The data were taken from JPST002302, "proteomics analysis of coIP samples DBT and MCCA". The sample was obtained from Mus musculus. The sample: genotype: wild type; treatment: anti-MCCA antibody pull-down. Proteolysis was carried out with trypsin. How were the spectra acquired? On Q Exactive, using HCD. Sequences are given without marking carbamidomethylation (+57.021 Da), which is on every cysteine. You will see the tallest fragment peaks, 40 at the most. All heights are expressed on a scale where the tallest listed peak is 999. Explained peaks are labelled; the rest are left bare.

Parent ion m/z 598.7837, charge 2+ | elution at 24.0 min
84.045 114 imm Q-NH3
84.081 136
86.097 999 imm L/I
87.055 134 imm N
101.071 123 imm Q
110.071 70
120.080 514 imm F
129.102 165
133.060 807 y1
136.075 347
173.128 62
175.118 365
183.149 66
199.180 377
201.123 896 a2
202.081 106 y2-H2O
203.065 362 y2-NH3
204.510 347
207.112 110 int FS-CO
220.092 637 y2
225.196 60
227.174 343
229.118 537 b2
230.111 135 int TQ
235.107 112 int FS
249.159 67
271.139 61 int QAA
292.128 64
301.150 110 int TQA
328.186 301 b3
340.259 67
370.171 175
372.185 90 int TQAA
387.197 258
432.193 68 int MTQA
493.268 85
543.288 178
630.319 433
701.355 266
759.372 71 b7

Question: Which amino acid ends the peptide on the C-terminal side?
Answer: Asparagine [N].

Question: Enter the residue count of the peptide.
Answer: Residues: 11.

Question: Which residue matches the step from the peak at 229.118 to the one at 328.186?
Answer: They sit 99.068 apart, and that matches valine (V) (residue mass 99.068).

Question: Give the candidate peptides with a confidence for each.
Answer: DIVMTQAAFSN, probability 0.99

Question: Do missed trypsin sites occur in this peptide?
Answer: No site was missed.

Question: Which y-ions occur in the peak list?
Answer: y1 and y2.

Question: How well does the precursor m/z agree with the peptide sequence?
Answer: The calculated m/z comes out at 598.7844, for an error of -1.2 ppm.